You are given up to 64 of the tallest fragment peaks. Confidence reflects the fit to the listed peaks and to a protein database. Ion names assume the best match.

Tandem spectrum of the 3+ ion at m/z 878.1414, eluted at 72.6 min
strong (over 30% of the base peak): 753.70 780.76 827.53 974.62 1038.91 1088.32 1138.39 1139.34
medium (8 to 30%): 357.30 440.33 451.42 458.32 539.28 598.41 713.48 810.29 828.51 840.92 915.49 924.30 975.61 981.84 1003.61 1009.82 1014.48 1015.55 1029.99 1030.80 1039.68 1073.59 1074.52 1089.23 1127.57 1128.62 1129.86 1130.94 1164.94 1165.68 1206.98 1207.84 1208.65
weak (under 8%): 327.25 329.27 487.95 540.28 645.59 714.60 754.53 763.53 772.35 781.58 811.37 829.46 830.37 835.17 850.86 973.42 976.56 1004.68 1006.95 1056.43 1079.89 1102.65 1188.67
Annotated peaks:
mz,ion
1038.91,y12^2
1138.39,y14^2
974.62,y5
827.53,y4
753.70,y7^2
780.76,b12^2
1088.32,y13^2
1207.84,y16-H2O^2
539.28,b6-H2O
1073.59,y6
975.61,y5 M+1
810.29,y8^2
1127.57,b11
713.48,y3
440.33,b5-H2O
357.30,b4
828.51,y4 M+1
981.84,y11^2
1014.48,b10
1128.62,b11 M+1
1074.52,y6 M+1
924.30,y10^2
598.41,y2
451.42,y1
1015.55,b10 M+1
458.32,b5
915.49,b9
714.60,y3 M+1
540.28,b6-H2O M+1
487.95,y5^2
329.27,a4
Best hit: (ac)-ASGVTVNDEVIK(itraq8)VFNDM(ox)K(itraq8) 99%
Modifications: acetylation on the N-terminus, an iTRAQ 8-plex tag on K12, oxidation on M17 and an iTRAQ 8-plex tag on K18
Chemical formula: C101[13C]14H190N28[15N]2O37S
Calculated monoisotopic mass: 2631.4039 Da
Error: -0.6 ppm
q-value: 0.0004
Precursor neutral mass: 2631.402 Da
Order taken from the database: A1-V4

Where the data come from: Source organism: Rattus rattus. The sample: material: INS-1E insulinoma cells; strain: INS-1E. The digesting enzyme was trypsin. How were the spectra acquired? On LTQ Orbitrap Velos, using CID. MS2 resolution: low (0.5 m/z tolerance).